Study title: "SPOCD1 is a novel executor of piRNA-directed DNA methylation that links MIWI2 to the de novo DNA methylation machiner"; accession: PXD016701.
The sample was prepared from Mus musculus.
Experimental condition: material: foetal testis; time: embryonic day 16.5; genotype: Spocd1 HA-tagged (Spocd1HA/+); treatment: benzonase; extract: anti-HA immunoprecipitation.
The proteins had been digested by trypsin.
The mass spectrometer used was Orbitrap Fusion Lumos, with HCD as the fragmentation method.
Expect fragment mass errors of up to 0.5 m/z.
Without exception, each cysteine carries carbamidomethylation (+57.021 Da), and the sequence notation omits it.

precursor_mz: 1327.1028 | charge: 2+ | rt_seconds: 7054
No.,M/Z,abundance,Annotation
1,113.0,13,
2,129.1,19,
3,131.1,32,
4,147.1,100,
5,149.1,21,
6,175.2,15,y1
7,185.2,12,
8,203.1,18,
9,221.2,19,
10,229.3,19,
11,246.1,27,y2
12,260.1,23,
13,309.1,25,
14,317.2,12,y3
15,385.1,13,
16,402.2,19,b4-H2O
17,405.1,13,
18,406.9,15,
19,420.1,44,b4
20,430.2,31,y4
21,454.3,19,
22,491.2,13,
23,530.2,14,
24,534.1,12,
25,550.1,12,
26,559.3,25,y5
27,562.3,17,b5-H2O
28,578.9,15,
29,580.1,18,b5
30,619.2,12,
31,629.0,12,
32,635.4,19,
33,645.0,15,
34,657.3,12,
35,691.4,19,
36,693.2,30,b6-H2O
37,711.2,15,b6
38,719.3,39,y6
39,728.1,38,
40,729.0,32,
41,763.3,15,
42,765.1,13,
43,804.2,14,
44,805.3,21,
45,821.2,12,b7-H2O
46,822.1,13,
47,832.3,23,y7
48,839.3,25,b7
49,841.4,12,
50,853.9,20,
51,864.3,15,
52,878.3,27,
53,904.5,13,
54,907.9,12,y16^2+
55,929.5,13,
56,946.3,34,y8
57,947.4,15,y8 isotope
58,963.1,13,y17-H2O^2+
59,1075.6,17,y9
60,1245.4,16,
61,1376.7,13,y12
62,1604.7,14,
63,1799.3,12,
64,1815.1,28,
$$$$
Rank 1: FGSQCMQPNNIMGIENICELAAR, 99%
Precursor error: -0.2 ppm
Explained intensity: 35%
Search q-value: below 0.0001
Protein match: COUP transcription factor 2 (Nr2f2, P43135)
Organism: Mus musculus